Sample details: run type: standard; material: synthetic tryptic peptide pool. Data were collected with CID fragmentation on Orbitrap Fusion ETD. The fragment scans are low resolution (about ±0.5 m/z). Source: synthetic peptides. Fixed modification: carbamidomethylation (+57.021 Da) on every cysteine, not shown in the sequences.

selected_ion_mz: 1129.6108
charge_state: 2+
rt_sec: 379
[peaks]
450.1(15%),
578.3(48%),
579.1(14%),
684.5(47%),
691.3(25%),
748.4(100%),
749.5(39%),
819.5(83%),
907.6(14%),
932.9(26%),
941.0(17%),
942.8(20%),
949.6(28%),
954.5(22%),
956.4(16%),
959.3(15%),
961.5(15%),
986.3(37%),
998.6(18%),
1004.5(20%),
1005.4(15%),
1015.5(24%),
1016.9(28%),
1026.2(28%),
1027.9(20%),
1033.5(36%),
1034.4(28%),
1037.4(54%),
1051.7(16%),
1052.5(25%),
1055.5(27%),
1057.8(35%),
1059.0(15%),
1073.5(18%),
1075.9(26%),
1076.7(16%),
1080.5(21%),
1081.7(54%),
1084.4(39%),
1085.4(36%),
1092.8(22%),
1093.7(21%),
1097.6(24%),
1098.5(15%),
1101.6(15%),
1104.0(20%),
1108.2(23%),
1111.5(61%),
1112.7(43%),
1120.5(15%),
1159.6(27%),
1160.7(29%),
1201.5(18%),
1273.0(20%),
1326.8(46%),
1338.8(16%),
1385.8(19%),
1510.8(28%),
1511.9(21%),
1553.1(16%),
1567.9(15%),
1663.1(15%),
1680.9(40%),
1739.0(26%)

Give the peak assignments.
450.1 y4 | 578.3 y6 | 691.3 y7 | 748.4 y8 | 819.5 y9 | 1159.6 y12 | 1385.8 y14 | 949.6 y20^2 | 1057.8 y22^2 | 986.3 b11 | 1326.8 b14 | 1510.8 b16 | 1567.9 b17 | 1680.9 b18 | 1120.5 p-H2O^2 | 749.5 y8 iso1 | 1511.9 b16 iso1

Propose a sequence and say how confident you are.
GSSETVGAALLLNLLAGLGAM[+15.9949]GAR (99%)

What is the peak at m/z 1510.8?
mz=1510.8; ion=b16; description=the first 16 residues (GSSETVGAALLLNLLA), charge 1+

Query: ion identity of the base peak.
The ion y8 gives the peak at m/z 748.4; it corresponds to the last 8 residues (GLGAMGAR), charge 1+.

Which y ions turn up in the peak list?
y4, y6, y7, y8, y9, y12, y14, y20 and y22.